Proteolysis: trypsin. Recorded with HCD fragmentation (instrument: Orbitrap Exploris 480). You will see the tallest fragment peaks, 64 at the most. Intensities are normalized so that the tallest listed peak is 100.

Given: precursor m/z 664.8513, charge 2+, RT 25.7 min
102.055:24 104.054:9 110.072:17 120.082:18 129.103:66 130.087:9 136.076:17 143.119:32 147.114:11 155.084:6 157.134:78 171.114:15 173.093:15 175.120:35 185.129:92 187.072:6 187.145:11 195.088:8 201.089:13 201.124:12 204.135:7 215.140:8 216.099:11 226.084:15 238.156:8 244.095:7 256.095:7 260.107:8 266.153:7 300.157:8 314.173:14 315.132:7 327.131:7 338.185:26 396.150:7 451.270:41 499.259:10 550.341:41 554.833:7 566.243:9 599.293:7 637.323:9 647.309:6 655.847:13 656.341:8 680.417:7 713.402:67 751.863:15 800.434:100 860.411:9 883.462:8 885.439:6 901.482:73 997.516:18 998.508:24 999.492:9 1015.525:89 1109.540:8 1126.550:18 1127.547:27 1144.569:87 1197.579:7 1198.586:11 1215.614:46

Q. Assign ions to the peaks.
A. y1 = 175.120; y2 = 338.185; y3 = 451.270; y4 = 550.341; y5 = 713.402; y6 = 800.434; y7 = 901.482; y8 = 1015.525; y9 = 1144.569; y10 = 1215.614; b2 = 185.129; b3 = 314.173; y8-H2O = 997.516; y8-NH3 = 998.508; y8-H2O²⁺ = 499.259; y9-H2O = 1126.550; y9-NH3 = 1127.547; y10-NH3 = 1198.586; b8-H2O = 860.411; a2 = 157.134; precursor-H2O²⁺ = 655.847; precursor-NH3²⁺ = 656.341; int AE-CO = 173.093; int AE = 201.089; int NT = 216.099; int EN-H2O = 226.084; int EN = 244.095; int AEN = 315.132; imm. E = 102.055; imm. Y = 136.076

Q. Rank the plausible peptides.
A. LAENTSYVLYR [secure]